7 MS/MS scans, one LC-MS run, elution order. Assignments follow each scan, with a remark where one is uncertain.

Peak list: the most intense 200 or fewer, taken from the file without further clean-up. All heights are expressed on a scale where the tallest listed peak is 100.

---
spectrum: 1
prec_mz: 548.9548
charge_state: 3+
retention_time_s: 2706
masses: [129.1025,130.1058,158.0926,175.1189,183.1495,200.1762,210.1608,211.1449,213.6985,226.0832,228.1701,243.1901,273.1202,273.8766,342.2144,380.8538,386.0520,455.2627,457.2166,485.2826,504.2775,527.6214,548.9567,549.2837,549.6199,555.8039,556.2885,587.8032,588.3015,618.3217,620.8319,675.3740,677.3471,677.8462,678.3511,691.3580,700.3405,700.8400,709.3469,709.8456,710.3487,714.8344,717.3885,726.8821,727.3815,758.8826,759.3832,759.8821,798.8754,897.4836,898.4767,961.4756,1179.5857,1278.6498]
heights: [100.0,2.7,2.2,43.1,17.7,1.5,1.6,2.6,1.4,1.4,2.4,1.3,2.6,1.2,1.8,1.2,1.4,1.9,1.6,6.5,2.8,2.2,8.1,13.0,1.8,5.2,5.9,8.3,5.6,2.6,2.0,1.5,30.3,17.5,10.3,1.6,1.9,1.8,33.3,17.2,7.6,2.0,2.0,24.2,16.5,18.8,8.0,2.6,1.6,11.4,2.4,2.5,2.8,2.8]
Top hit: KVNEGRPM[+15.9949]VNTIDR (99%)
Monoisotopic mass: 1643.8413 Da
Error: +0.7 ppm
Bond coverage: 9 of 13
Labelled peaks: 175.1189 y1, 504.2775 y4, 618.3217 y5, 717.3885 y6, 961.4756 y8, 587.8032 y10^2, 709.3469 y12^2, 758.8826 y13^2, 228.1701 b2, 342.2144 b3, 158.0926 y1-NH3, 273.1202 y2-NH3, 897.4836 y8-CH4SO, 555.8039 y10-CH4SO^2, 677.3471 y12-CH4SO^2, 700.3405 y12-H2O^2, 726.8821 y13-CH4SO^2, 210.1608 b2-H2O, 211.1449 b2-NH3, 200.1762 a2, 527.6214 prec-CH4SO^3, 548.9567 prec^3, 457.2166 internal NEGR, 588.3015 y10^2 iso1, 677.8462 y12-CH4SO^2 iso1, 678.3511 y12-CH4SO^2 iso2, 700.8400 y12-H2O^2 iso1, 709.8456 y12^2 iso1, 710.3487 y12^2 iso2, 727.3815 y13-CH4SO^2 iso1, 759.3832 y13^2 iso1, 759.8821 y13^2 iso2

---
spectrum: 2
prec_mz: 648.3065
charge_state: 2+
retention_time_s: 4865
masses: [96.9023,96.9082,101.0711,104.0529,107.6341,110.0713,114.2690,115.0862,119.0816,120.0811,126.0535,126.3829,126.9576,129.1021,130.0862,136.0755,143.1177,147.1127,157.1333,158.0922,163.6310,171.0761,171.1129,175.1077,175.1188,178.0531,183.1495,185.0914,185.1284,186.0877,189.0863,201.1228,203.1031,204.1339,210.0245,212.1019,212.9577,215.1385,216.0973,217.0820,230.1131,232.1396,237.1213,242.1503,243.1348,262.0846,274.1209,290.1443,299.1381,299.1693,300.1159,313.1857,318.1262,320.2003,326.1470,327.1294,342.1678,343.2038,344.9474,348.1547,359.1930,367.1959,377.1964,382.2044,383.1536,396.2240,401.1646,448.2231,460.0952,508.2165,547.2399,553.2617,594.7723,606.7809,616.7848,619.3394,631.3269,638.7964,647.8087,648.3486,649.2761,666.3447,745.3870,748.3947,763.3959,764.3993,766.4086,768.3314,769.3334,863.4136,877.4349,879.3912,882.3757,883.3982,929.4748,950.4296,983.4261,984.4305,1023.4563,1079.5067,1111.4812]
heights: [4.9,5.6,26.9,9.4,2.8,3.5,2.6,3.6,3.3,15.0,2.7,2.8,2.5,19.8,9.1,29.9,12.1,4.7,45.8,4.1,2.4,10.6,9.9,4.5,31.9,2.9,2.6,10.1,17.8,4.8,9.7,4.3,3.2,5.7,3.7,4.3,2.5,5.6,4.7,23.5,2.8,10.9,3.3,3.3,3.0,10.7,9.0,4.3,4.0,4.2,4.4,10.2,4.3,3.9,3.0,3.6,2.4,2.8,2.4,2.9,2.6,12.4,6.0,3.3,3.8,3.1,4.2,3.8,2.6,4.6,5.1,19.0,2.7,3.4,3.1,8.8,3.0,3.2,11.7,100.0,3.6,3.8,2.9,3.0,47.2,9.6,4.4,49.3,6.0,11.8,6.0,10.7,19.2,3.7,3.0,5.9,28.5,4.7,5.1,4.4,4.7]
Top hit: TDTTNPIGEYGK (99%)
Monoisotopic mass: 1294.6041 Da
Error: -4.4 ppm
Bond coverage: 9 of 11
Labelled peaks: 147.1127 y1, 204.1339 y2, 367.1959 y3, 553.2617 y5, 666.3447 y6, 763.3959 y7, 382.2044 y7^2, 877.4349 y8, 217.0820 b2, 318.1262 b3, 129.1021 y1-H2O, 130.0862 y1-NH3, 745.3870 y7-H2O, 300.1159 b3-H2O, 401.1646 b4-H2O, 189.0863 a2, 136.0755 Imm-Y, 764.3993 y7 iso1

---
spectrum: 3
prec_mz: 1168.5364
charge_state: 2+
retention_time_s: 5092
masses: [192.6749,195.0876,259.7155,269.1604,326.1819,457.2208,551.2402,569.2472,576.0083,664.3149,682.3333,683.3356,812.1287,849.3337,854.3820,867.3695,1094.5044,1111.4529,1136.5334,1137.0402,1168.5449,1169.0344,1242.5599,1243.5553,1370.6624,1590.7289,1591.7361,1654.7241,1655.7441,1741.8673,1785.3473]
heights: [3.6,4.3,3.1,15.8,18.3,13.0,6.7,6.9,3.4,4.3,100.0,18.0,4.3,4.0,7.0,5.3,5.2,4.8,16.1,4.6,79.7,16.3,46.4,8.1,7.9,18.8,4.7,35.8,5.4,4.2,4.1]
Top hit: TTSTSNQM[+15.9949]VKPYQGDPQMGHL (90%)
Monoisotopic mass: 2335.0573 Da
Error: +0.4 ppm
Bond coverage: 7 of 20
Labelled peaks: 269.1604 y2, 326.1819 y3, 457.2208 y4, 682.3333 y6, 854.3820 y8, 1242.5599 y11, 1370.6624 y12, 1094.5044 b10, 1654.7241 b15, 849.3337 b8-H2O, 1590.7289 b15-CH4SO, 1136.5334 prec-CH4SO^2, 195.0876 internal GH, 551.2402 internal PQMGH, 683.3356 y6 iso1, 1137.0402 prec-CH4SO^2 iso1, 1243.5553 y11 iso1, 1591.7361 b15-CH4SO iso1

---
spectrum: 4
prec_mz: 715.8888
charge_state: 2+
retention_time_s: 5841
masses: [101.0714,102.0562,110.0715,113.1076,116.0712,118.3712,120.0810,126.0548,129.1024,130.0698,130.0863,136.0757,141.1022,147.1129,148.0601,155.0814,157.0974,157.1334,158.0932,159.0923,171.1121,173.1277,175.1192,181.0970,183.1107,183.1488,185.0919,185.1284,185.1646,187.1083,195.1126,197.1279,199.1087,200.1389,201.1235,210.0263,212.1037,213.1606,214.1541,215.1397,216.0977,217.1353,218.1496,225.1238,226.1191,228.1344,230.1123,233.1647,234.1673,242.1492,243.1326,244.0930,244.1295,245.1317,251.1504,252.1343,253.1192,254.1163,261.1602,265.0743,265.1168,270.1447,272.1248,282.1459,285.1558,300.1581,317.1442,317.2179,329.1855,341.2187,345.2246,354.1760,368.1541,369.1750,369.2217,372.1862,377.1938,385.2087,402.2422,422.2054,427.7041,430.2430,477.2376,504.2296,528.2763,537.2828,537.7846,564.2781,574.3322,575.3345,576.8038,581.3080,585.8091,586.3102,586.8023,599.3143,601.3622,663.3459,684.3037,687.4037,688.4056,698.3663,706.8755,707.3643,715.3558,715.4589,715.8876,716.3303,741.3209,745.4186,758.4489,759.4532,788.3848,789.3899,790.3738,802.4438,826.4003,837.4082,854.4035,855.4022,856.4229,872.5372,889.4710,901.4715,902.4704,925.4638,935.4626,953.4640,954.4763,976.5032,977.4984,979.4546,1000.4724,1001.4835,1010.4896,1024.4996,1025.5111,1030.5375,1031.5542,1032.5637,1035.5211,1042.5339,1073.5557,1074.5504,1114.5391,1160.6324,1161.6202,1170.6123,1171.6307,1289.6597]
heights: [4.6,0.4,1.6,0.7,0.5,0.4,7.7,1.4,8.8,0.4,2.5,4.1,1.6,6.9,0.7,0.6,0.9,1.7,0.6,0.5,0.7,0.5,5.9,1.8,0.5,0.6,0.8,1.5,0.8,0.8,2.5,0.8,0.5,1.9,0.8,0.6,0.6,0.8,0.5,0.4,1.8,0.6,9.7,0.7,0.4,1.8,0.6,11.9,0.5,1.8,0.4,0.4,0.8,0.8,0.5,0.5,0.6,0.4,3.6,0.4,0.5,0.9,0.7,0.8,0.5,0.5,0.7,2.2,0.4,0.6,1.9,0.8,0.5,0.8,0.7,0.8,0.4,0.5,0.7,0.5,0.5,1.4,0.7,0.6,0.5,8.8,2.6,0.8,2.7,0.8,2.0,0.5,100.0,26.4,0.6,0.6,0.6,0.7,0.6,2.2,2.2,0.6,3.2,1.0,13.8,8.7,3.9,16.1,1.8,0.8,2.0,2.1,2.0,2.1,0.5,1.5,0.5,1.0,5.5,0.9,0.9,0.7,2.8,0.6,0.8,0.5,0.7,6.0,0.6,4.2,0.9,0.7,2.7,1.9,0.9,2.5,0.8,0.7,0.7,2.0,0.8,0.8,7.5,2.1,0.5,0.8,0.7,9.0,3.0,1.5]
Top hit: FIPPSSGGSGGGIVAK (99%)
Monoisotopic mass: 1429.7565 Da
Error: +4.6 ppm
Bond coverage: 10 of 15
Labelled peaks: 147.1129 y1, 218.1496 y2, 317.2179 y3, 601.3622 y7, 745.4186 y9, 802.4438 y10, 889.4710 y11, 976.5032 y12, 1073.5557 y13, 537.2828 y13^2, 1170.6123 y14, 585.8091 y14^2, 261.1602 b2, 129.1024 y1-H2O, 130.0863 y1-NH3, 200.1389 y2-H2O, 201.1235 y2-NH3, 528.2763 y13-H2O^2, 576.8038 y14-H2O^2, 233.1647 a2, 706.8755 prec-H2O^2, 715.8876 prec^2, 157.0974 internal PS-CO, 171.1121 internal GI, 185.0919 internal PS, 185.1646 internal IV-CO, 195.1126 internal PP, 213.1606 internal IV, 228.1344 internal GGI, 272.1248 internal PSS, 282.1459 internal PPS, 285.1558 internal GGGI, 341.2187 internal GIVA, 369.1750 internal PPSS, 120.0810 Imm-F, 234.1673 a2 iso1, 537.7846 y13^2 iso1, 586.3102 y14^2 iso1, 977.4984 y12 iso1, 1074.5504 y13 iso1

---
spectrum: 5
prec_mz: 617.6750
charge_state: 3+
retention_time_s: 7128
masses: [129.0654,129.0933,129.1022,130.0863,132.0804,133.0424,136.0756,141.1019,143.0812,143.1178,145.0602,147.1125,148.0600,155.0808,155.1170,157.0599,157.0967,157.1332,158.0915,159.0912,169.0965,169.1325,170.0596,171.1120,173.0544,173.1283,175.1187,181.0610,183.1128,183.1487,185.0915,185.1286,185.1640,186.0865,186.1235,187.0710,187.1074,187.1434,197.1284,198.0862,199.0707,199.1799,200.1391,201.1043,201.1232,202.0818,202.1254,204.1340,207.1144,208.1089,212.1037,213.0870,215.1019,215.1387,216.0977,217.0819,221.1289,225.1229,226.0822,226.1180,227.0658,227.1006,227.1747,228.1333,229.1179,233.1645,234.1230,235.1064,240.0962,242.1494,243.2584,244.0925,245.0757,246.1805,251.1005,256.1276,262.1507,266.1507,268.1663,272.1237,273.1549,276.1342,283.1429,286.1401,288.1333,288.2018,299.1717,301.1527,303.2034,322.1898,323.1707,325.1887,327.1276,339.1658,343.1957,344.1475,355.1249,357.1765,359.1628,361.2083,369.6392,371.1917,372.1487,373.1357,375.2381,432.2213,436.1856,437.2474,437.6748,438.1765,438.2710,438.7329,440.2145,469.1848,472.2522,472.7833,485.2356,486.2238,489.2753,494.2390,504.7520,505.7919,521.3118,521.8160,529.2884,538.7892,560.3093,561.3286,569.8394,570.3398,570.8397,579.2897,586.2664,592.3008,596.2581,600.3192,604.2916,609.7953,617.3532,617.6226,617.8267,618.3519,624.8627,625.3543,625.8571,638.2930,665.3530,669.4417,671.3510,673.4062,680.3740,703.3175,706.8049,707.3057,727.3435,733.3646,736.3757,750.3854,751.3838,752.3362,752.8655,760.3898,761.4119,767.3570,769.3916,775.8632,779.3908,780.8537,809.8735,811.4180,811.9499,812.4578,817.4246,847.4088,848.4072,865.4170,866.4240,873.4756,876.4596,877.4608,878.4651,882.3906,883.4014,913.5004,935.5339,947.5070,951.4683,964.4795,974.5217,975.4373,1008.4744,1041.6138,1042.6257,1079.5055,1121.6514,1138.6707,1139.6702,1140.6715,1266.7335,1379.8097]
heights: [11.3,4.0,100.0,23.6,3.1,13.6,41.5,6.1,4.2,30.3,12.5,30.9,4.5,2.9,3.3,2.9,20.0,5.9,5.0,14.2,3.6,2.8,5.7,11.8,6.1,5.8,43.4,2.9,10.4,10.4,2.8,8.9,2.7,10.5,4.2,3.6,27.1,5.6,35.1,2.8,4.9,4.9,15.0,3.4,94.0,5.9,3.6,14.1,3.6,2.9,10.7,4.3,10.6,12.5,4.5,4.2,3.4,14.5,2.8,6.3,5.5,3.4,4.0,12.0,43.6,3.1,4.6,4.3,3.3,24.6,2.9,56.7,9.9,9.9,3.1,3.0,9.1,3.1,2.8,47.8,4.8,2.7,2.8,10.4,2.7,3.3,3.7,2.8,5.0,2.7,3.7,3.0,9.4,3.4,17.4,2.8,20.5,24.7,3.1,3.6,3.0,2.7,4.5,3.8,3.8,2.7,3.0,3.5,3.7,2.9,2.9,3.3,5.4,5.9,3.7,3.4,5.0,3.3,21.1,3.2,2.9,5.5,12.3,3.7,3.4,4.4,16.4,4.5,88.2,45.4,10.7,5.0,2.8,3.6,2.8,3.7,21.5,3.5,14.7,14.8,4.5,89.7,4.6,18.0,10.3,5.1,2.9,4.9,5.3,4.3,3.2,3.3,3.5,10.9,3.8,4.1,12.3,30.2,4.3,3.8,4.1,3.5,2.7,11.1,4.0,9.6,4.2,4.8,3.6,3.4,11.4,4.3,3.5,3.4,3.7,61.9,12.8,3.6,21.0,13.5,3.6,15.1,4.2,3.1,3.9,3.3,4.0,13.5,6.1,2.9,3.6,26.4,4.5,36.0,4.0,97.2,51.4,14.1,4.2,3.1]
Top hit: VEDGALQPPFQRPIVGK (99%)
Monoisotopic mass: 1850.0050 Da
Error: -1.0 ppm
Bond coverage: 12 of 16
Labelled peaks: 147.1125 y1, 204.1340 y2, 303.2034 y3, 669.4417 y6, 472.7833 y8^2, 1041.6138 y9, 521.3118 y9^2, 1138.6707 y10, 569.8394 y10^2, 1266.7335 y11, 1379.8097 y12, 811.9499 y15^2, 876.4596 y16^2, 229.1179 b2, 344.1475 b3, 129.1022 y1-H2O, 130.0863 y1-NH3, 186.1235 y2-H2O, 187.1074 y2-NH3, 1121.6514 y10-NH3, 561.3286 y10-NH3^2, 625.3543 y11-NH3^2, 201.1232 a2, 242.1494 internal GAL, 244.0925 internal DGA, 323.1707 internal QPP, 357.1765 internal DGAL, 373.1357 internal EDGA, 529.2884 internal PFQR, 202.1254 a2 iso1, 521.8160 y9^2 iso1, 570.3398 y10^2 iso1, 570.8397 y10^2 iso2, 625.8571 y11-NH3^2 iso1, 812.4578 y15^2 iso1, 1042.6257 y9 iso1, 1139.6702 y10 iso1, 1140.6715 y10 iso2

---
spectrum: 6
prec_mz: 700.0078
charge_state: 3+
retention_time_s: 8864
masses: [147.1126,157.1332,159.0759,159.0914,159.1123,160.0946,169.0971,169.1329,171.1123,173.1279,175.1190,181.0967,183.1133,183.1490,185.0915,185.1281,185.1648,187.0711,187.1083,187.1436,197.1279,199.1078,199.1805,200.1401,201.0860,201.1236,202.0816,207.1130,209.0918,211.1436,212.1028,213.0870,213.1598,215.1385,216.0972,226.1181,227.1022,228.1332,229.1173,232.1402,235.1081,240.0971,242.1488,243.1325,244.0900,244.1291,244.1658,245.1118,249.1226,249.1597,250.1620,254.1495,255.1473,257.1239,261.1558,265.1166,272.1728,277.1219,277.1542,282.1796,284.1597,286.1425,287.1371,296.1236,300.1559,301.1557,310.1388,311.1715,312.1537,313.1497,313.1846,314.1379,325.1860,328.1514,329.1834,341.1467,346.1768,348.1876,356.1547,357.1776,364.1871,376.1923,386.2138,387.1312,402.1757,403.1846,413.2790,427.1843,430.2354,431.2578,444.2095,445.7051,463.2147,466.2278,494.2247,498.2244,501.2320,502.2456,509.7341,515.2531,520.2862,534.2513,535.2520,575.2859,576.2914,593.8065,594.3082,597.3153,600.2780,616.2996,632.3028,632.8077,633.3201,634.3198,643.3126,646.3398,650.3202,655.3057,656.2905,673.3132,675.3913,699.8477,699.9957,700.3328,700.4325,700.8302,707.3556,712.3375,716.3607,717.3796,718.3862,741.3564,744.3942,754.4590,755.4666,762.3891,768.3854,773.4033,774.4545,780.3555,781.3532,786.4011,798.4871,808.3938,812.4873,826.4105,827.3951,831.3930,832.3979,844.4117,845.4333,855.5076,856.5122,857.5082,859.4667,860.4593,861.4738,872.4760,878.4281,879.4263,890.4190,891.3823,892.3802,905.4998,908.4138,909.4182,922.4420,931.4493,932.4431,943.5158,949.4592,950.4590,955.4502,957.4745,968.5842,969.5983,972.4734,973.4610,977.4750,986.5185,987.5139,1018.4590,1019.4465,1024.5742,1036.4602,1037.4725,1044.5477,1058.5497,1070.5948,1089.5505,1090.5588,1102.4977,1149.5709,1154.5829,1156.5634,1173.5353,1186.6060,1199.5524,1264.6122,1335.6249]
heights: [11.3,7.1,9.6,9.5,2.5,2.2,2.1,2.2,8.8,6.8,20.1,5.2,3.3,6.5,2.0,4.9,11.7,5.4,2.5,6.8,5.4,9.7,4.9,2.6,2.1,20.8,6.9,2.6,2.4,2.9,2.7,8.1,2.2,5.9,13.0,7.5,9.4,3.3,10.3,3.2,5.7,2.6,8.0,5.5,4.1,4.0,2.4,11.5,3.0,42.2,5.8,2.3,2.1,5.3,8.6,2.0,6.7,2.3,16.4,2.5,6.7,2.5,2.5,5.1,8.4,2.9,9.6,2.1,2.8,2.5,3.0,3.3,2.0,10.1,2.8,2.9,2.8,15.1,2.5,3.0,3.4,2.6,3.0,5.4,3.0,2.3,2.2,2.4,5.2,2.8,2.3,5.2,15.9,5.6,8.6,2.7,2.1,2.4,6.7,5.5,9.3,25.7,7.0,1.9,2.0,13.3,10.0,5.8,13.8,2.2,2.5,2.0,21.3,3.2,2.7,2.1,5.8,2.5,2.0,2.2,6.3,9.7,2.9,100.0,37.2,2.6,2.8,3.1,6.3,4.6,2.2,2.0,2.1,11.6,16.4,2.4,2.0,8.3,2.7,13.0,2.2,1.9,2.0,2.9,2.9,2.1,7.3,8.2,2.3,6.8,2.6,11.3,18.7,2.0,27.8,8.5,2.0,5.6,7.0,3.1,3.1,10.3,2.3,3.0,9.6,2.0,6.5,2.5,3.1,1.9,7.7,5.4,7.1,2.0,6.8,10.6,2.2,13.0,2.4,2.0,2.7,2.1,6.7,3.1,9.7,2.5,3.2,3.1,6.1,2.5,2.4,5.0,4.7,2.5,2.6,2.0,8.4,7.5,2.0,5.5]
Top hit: YLSASQLDALQQM[+15.9949]VADSNK (99%)
Monoisotopic mass: 2097.0048 Da
Error: -1.6 ppm
Bond coverage: 14 of 18
Labelled peaks: 147.1126 y1, 261.1558 y2, 348.1876 y3, 463.2147 y4, 534.2513 y5, 633.3201 y6, 780.3555 y7, 908.4138 y8, 575.2859 y10^2, 1335.6249 y12, 277.1542 b2, 364.1871 b3, 650.3202 b6, 878.4281 b8, 949.4592 b9, 244.1291 y2-NH3, 616.2996 y6-NH3, 716.3607 y7-CH4SO, 844.4117 y8-CH4SO, 891.3823 y8-NH3, 445.7051 y8-H2O^2, 972.4734 y9-CH4SO, 1018.4590 y9-H2O, 1019.4465 y9-NH3, 509.7341 y9-H2O^2, 346.1768 b3-H2O, 632.3028 b6-H2O, 931.4493 b9-H2O, 932.4431 b9-NH3, 249.1597 a2, 287.1371 internal ASQ, 300.1559 internal LDA, 311.1715 internal SQL-H2O, 313.1846 internal ALQ, 329.1834 internal SQL, 357.1776 internal QLD, 444.2095 internal SQLD, 250.1620 a2 iso1, 535.2520 y5 iso1, 634.3198 y6 iso1, 781.3532 y7 iso1, 879.4263 b8 iso1, 892.3802 y8-NH3 iso1, 909.4182 y8 iso1, 950.4590 b9 iso1

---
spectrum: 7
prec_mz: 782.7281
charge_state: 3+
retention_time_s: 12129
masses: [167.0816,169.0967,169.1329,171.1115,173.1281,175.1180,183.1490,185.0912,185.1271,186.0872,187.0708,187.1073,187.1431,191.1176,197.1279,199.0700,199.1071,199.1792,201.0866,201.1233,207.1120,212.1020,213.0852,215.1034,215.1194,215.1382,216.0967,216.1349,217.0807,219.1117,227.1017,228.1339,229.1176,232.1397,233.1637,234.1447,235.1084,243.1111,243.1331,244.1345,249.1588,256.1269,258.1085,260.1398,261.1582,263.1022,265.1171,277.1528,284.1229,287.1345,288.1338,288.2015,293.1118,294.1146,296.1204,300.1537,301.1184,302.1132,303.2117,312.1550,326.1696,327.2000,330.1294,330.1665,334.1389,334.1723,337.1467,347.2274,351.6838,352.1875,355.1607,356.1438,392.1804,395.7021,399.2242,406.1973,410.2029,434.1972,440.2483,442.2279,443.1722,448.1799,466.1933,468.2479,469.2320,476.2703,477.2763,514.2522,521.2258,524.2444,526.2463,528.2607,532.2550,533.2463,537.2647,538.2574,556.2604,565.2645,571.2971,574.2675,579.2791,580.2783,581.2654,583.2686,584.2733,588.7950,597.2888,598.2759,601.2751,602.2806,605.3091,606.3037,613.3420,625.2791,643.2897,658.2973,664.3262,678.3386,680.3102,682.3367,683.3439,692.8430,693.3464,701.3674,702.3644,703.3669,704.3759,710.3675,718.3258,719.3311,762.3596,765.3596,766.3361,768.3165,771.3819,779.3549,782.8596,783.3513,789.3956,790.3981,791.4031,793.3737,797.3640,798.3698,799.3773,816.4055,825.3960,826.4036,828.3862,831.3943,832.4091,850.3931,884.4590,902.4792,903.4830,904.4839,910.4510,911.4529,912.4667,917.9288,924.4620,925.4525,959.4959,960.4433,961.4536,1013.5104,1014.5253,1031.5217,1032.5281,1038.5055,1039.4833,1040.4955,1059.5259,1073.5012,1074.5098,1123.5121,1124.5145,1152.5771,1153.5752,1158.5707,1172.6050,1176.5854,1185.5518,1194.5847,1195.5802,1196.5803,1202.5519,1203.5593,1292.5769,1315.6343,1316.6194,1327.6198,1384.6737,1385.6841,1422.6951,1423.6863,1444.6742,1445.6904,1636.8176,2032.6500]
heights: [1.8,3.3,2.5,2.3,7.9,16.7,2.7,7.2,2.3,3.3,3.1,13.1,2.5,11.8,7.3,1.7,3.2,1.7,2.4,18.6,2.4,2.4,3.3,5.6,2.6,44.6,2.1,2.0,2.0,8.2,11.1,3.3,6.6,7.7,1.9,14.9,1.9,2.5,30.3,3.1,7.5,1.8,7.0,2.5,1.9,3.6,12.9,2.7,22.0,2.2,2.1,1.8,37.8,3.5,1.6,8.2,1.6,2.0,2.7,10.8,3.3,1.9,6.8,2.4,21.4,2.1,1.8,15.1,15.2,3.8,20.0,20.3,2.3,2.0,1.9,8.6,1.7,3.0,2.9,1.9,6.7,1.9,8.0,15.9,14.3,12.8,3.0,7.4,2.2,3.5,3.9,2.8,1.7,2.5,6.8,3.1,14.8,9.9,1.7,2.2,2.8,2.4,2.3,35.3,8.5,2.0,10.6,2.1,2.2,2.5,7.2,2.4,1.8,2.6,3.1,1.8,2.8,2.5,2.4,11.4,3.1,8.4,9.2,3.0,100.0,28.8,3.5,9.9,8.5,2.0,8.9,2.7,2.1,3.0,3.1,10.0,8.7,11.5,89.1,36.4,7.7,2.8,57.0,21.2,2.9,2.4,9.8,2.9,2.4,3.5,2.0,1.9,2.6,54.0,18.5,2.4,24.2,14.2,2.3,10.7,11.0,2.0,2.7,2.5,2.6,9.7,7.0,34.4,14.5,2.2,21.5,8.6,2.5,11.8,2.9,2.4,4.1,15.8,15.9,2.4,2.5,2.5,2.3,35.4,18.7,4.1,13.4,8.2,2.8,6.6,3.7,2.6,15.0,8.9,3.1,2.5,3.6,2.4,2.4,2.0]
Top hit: IDPGE[+14.0157]ALDVDIYELSPEELSK (45%); else ID[+14.0157]PGEALDVDIYELSPEELSK (40%)
These differ only in where the modification sits.
Labelled peaks (first sequence): 234.1447 y2, 347.2274 y3, 476.2703 y4, 605.3091 y5, 702.3644 y6, 351.6838 y6^2, 789.3956 y7, 902.4792 y8, 1031.5217 y9, 1194.5847 y10, 1422.6951 y12, 1059.5259 y19^2, 229.1176 b2, 326.1696 b3, 526.2463 b5, 597.2888 b6, 710.3675 b7, 825.3960 b8, 924.4620 b9, 1039.4833 b10, 1152.5771 b11, 1315.6343 b12, 1444.6742 b13, 216.1349 y2-H2O, 771.3819 y7-H2O, 1013.5104 y9-H2O, 588.7950 y10-H2O^2, 579.2791 b6-H2O, 201.1233 a2, 167.0816 internal SP-H2O, 185.0912 internal SP, 185.1271 internal AL, 187.1073 internal E[+14.0157]A-CO, 199.1071 internal PE-CO, 201.0866 internal GE[+14.0157], 213.0852 internal DP, 215.1034 internal E[+14.0157]A, 215.1382 internal EL-CO, 227.1017 internal PE, 243.1331 internal EL, 249.1588 internal IY-CO, 265.1171 internal YE-CO, 277.1528 internal IY, 293.1118 internal YE, 300.1537 internal ALD, 312.1550 internal ELS-H2O, 330.1294 internal DVD, 330.1665 internal ELS, 356.1438 internal PEE, 392.1804 internal DIY, 399.2242 internal ALDV, 406.1973 internal IYE, 443.1722 internal SPEE, 521.2258 internal DIYE, 556.2604 internal PEELS, 244.1345 internal EL iso1, 294.1146 internal YE iso1, 352.1875 y6^2 iso1, 477.2763 y4 iso1, 703.3669 y6 iso1, 704.3759 y6 iso2, 790.3981 y7 iso1, 791.4031 y7 iso2, 826.4036 b8 iso1, 903.4830 y8 iso1, 904.4839 y8 iso2, 1032.5281 y9 iso1, 1040.4955 b10 iso1, 1153.5752 b11 iso1, 1195.5802 y10 iso1, 1196.5803 y10 iso2, 1423.6863 y12 iso1

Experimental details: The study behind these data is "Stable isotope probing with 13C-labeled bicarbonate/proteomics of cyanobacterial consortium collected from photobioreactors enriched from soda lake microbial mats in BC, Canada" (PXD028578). Species sampled: Phormidium sp. OSCR. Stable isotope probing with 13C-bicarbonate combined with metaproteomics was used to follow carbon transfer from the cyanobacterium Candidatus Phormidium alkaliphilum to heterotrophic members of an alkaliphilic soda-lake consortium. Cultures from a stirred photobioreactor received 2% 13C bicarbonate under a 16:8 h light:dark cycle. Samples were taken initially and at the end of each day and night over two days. Sample conditions: material: cell pellet; treatment: 13C-bicarbonate (2% 13C); setting: stirred photobioreactor, 16:8 h light:dark. Proteins were proteolysed with trypsin. Spectra from Q Exactive, fragmentation method HCD.